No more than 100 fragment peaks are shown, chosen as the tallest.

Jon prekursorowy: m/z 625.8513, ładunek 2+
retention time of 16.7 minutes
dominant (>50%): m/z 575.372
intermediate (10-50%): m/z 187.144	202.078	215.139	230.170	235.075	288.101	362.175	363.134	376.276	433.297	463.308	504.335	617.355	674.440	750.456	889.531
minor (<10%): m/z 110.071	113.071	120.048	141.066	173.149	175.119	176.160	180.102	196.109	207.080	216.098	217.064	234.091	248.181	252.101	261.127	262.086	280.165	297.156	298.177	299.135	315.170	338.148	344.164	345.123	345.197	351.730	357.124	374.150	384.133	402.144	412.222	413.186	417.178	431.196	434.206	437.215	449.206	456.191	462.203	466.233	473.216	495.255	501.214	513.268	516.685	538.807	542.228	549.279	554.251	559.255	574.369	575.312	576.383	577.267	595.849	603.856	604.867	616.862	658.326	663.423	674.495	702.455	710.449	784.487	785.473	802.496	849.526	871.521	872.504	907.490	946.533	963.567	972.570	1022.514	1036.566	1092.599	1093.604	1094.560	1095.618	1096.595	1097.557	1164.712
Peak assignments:
376.276  y1
433.297  y2
504.335  y3
575.372  y4
674.440  y5
802.496  y6
889.531  y7
1036.566  y8
215.139  b2
362.175  b3
449.206  b4
577.267  b5
785.473  y6-NH3
871.521  y7-H2O
872.504  y7-NH3
972.570  y8-CH4SO
298.177  b3-CH4SO
344.164  b3-H2O
431.196  b4-H2O
513.268  b5-CH4SO
559.255  b5-H2O
658.326  b6-H2O
187.144  a2
207.080  int M[Oxidation]S-CO
216.098  int SQ
217.064  int M[Oxidation]S-H2O
235.075  int M[Oxidation]S
261.127  int LM[Oxidation]
345.123  int M[Oxidation]SQ-H2O
363.134  int M[Oxidation]SQ
462.203  int M[Oxidation]SQV
230.170  whole tag
Hits:
1) TLM[Oxidation]SQVAAGK[TMT6plex] 0.99
Mods: oxidation on M3 and a TMT 6/10/11-plex tag on K10
Molecular formula: C50[13C]4H96N13[15N]O17S
Explained intensity: 58%
Bonds covered: 8 of 9
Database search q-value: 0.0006
Precursor neutral mass: 1249.688 Da
Residues whose order the peaks leave open: T1-L2

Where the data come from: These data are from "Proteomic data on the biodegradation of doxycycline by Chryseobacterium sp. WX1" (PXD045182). The sample was sourced from Chryseobacterium sp. P567. Experimental condition: strain: WX1; material: cells; time: 24 h; medium: doxycycline degradation medium. Proteolysis was carried out with trypsin. Note that the data were acquired on Orbitrap Exploris 480 with HCD fragmentation.